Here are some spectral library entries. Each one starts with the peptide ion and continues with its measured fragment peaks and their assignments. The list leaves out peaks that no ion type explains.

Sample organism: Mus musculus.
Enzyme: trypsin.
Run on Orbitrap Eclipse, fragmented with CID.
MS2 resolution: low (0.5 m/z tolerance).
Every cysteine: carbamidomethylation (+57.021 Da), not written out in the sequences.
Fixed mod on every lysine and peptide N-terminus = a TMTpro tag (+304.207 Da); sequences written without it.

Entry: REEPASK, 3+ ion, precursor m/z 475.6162
(360.22,100) b3++;(451.47,10) y1;(469.70,10) precursor-H2O+++;(538.66,23) y2;(702.49,11) b3-NH3;(706.64,58) y4
Confidence in the match: 99%